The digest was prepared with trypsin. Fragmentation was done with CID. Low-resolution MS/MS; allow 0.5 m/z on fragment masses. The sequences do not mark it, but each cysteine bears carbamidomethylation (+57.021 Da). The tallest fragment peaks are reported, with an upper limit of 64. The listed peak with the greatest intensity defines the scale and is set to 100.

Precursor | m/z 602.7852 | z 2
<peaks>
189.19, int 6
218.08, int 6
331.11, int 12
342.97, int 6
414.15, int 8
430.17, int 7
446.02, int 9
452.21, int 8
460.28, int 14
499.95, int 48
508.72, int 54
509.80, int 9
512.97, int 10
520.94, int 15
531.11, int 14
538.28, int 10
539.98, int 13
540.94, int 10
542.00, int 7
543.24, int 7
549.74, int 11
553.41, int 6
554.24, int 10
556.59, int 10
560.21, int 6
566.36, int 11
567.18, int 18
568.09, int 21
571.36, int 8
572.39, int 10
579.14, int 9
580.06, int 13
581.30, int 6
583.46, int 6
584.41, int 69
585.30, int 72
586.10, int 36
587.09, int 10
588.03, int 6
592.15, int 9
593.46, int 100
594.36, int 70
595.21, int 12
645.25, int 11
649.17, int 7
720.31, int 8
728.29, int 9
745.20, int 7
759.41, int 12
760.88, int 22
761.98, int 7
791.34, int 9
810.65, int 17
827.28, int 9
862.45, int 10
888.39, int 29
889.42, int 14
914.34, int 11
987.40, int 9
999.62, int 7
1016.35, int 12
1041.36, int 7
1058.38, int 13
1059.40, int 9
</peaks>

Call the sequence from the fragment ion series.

From precursor m/z 602.7852 and charge 2+, the neutral mass comes to 1203.556 Da.

y ladder, read from the C-terminal end, beginning with water plus a proton (19.018):
y2 218.08: +199.06 = a gap consistent with A + K/Q
y3 331.11: +113.03 = L/I
y4 460.28: +129.17 = E
y5 531.11: +70.83 = A
y6 645.25: +114.14 = N
y7 759.41: +114.16 = N
y8 888.39: +128.98 = E
y9 1016.35: +127.96 = K/Q
Last y ion to MH+: 188.21 = a gap consistent with G + M, or S + T

b ions in order from the N-terminus, measured from a proton (1.007):
b2 189.19: +188.18 = a gap consistent with G + M, or S + T
b4 446.02: +256.83 = a gap consistent with A + W, or C(+57.02) + P, or E + K/Q, or R + T
b5 560.21: +114.19 = N
b7 745.20: +184.99 = a gap consistent with A + N, or G + K/Q
b9 987.40: +242.20 = a gap consistent with E + L/I, or K/Q + N
b10 1058.38: +70.98 = A
Mass difference, last b ion to MH+ minus H2O: 128.17 = K/Q

Putting the steps together: [188.18 Da](K/Q)ENNAELA(K/Q). This is not a full sequence. I and L are not distinguished.

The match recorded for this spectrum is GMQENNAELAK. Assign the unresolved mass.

188.18 = GM (calculated 188.062)
Peptide mass: 1203.555 Da (calculated).

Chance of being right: 99%
Fragment annotation:
- b2+, 189.19
- y2+, 218.08
- y3+, 331.11
- b4+, 446.02
- y4+, 460.28
- y9-H2O++, 499.95
- y9++, 508.72
- y5+, 531.11
- b5+, 560.21
- parent-H2O++, 593.46
- y6+, 645.25
- b7-NH3+, 728.29
- b7+, 745.20
- y7+, 759.41
- y8+, 888.39
- y8+ 13C, 889.42
- b9+, 987.40
- y9+, 1016.35
- b10-NH3+, 1041.36
- b10+, 1058.38
- b10+ 13C, 1059.40